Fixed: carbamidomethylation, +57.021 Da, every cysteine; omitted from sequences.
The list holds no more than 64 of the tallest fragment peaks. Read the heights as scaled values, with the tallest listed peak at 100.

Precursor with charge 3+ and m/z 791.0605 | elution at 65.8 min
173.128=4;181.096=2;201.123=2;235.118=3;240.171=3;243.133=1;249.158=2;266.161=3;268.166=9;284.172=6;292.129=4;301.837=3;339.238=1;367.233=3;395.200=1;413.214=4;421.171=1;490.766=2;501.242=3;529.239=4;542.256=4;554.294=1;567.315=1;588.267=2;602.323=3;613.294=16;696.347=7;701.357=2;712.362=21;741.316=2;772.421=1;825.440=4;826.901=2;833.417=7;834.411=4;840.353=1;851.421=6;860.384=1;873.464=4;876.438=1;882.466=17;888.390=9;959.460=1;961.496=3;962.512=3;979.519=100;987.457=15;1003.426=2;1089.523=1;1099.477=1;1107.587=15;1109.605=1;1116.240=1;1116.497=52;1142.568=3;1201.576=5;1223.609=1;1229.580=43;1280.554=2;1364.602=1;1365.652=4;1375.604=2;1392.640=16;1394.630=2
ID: LYDHPDFVELYPGIVAEEHK
Posterior probability: 99%
PTMs: none; Formula: C111H159N25O33; Error: +2.7 ppm; Intensity explained: 76%; Bonds covered: 14 of 19; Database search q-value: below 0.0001; Species: Sordaria macrospora
Fragment assignments: int(HP) (235.12); int(EL) (243.13); a2 (249.16); y2-H2O (266.16); int(PGI) (268.17); y2 (284.17); int(PGIV) (367.23); y3-H2O (395.20); y3 (413.21); a4 (501.24); b4 (529.24); y4 (542.26); int(PGIVAE) (567.32); int(PDFVE) (588.27); y5 (613.29); y6 (712.36); b6 (741.32); y7 (825.44); y8 (882.47); b7 (888.39); a8 (959.46); y9 (979.52); b8 (987.46); b9 (1116.50); b10 (1229.58); b11 (1392.64)

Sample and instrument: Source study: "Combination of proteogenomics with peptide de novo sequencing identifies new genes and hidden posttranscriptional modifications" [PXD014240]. Material from Sordaria macrospora was analysed. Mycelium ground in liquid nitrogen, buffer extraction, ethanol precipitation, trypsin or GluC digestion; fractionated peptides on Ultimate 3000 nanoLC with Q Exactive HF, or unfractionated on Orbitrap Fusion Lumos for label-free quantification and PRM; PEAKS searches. Experimental condition: strain: R19027 (wild type); genotype: wild type; genome: PRJNA391581; material: mycelium; time: 7 days; medium: BMM liquid medium; method: trypsin digestion, pH 8. Digestion was done with trypsin.